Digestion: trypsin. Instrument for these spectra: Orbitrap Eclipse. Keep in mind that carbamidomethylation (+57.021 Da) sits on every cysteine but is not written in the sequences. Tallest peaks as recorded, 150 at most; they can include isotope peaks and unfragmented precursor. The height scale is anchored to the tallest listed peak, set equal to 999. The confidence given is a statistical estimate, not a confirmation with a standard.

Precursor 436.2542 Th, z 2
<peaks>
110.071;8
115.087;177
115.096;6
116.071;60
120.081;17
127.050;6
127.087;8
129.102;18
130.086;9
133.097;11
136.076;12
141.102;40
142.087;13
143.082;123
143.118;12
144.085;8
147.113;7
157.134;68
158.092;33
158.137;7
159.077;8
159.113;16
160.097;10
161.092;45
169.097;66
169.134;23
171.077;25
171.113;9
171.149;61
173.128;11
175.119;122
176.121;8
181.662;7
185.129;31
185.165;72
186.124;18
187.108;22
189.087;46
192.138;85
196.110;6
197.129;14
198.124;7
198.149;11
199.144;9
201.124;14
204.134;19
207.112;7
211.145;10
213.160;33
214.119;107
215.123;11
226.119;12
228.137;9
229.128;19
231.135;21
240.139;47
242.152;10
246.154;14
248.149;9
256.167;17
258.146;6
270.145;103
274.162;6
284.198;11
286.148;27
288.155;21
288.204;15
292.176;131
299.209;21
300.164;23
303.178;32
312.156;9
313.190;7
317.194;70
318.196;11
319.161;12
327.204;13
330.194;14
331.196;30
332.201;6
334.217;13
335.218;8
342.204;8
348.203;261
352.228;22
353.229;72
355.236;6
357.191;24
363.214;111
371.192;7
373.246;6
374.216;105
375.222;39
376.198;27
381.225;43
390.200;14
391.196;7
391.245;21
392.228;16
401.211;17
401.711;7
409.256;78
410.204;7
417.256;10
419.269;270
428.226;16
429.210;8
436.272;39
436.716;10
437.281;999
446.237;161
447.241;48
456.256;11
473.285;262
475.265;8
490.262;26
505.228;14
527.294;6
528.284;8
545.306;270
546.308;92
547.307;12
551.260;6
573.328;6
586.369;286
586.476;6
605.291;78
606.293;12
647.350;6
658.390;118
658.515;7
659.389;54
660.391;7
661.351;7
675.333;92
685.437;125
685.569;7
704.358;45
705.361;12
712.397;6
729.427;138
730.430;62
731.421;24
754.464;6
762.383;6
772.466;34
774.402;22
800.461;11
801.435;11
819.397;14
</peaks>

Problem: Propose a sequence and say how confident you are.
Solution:
- AAALVEAAR | 99%

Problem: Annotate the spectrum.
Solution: a2 (115.09), b2 (143.08), b2 isotope (144.09), y1-NH3 (158.09), y1 (175.12), y1 isotope (176.12), a3 (186.12), b3-H2O (196.11), b3 (214.12), b3 isotope (215.12), y2-NH3 (229.13), y2 (246.15), internal ALV (284.20), a4 (299.21), y3-NH3 (300.16), y3 (317.19), y3 isotope (318.20), b4 (327.20), internal LVE (342.20), internal AALV (355.24), internal VEAA (371.19), y4-H2O (428.23), y4-NH3 (429.21), y4 (446.24), y4 isotope (447.24), y5-H2O (527.29), y5-NH3 (528.28), y5 (545.31), y5 isotope (546.31), y5 2nd isotope (547.31), y6 (658.39), y6 isotope (659.39), y6 2nd isotope (660.39), y7-NH3 (712.40), y7 (729.43), y7 isotope (730.43), y8 (800.46)
Likely interfering peptide: VVGLDADGK/2 at m/z 437.24, with y1 (147.11), b2 (199.14), y2 (204.13), b3 (256.17), y3 (319.16), y4 (390.20), y5 (505.23), y7 (675.33), y8 (774.40)